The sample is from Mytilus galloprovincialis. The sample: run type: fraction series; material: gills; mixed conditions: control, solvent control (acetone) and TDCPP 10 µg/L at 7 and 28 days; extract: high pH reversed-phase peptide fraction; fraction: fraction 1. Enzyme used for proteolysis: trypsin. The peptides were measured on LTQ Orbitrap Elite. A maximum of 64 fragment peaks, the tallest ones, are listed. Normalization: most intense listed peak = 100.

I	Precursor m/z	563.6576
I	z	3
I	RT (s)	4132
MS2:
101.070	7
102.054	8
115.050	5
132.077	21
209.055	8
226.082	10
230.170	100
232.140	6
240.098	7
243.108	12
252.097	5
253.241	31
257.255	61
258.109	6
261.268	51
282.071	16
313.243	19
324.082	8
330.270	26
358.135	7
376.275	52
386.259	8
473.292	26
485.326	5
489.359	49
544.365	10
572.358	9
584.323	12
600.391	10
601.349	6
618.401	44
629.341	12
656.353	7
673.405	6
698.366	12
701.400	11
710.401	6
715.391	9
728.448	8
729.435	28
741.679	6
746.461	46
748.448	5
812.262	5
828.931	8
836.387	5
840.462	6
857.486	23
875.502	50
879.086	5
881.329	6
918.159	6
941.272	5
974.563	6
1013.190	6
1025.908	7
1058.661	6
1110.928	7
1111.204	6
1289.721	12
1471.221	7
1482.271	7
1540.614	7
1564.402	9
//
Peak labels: y1 +K(tmt) at 376.28, y2 +L at 489.36, y3 +E at 618.40, y4 +Q at 746.46, y5 +E at 875.50, y6 +V at 974.56, b2 +NQ at 243.11, b3 +D at 358.14, b4 +K(tmt) at 715.39, y3-18 at 600.39, y4-18 at 728.45, y4-17 at 729.44, y5-18 at 857.49, b2-17 at 226.08, b4-17 at 698.37, int DK(tmt)V at 572.36, int QDK(tmt) at 601.35, int DK(tmt)VE at 701.40, immonium Q at 101.07, immonium E at 102.05, whole tag at 230.17
Peptide call: NQDK(tmt)VEQELK(tmt), probability 99%
Modifications: a TMT 6/10/11-plex tag on K4 and a TMT 6/10/11-plex tag on K10 | Chemical formula: C67[13C]8H127N17[15N]2O24 | Theoretical neutral mass: 1687.9510 Da | Share of listed intensity explained: 51% | Cleavages seen: 8 of 9 | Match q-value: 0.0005 | Organism: Mytilus galloprovincialis | Observed mass: 1687.951 Da | Stretches of unproven order: N1-Q2